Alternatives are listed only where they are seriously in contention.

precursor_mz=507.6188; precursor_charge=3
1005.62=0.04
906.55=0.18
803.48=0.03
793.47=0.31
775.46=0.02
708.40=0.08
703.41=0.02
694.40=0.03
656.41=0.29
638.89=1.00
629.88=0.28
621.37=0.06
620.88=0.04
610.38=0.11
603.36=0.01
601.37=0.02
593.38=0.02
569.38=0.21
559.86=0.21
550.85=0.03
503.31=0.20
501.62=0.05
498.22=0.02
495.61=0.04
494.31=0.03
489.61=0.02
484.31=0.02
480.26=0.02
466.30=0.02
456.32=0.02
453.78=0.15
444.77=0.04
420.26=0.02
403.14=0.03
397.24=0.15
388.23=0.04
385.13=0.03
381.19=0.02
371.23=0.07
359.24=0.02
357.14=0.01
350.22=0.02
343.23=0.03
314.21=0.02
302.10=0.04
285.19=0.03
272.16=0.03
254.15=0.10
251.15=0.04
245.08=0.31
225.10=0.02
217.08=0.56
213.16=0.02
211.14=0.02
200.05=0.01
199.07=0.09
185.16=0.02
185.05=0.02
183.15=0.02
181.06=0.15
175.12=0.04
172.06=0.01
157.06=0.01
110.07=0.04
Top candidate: DEGTLVLHSPLALR (prob. 99%)
Molecular formula: C67H113N19O21
Theoretical neutral mass: 1519.8358 Da
Precursor mass error: -0.8 ppm
Matched intensity: 86%
Cleavages seen: 11 of 13
Protein match: Mitochondrial inner membrane protease subunit (FGENESH: predicted gene_2.373, A0A0K3C8Z7)
Protein's organism: Rhodotorula toruloides
Precursor neutral mass: 1519.835 Da
Residues whose order the peaks leave open: P10-L11, A12-L13
Identified fragments:
mz,ion
110.07,imm(H)
175.12,y1
183.15,PL-28 internal
185.16,LV-28 internal
211.14,PL internal
213.16,LV internal
217.08,a2
225.10,HS internal
245.08,b2
251.15,LH internal
254.15,GTL-18 internal
272.16,GTL internal
285.19,y5(2+)
302.10,b3
314.21,TLV internal
350.22,VLH internal
359.24,y3
371.23,GTLV internal
385.13,b4-18
388.23,y7-18(2+)
397.24,y7(2+)
403.14,b4
444.77,y8-18(2+)
453.78,y8(2+)
494.31,y9-18(2+)
498.22,b5-18
501.62,p-18(3+)
503.31,y9(2+)
550.85,y10-18(2+)
559.86,y10(2+)
569.38,y5
601.37,y11-18(2+)
610.38,y11(2+)
629.88,y12-18(2+)
638.89,y12(2+)
656.41,y6
694.40,y13-18(2+)
703.41,y13(2+)
775.46,y7-18
793.47,y7
906.55,y8
1005.62,y9

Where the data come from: Organisms in this study: Yarrowia lipolytica and Rhodotorula toruloides. Conditions of this sample: strain: IFO0880; material: cells; method: label-free data-dependent acquisition, Orbitrap Fusion Lumos. Protein digestion was performed with trypsin. The data were collected using HCD fragmentation.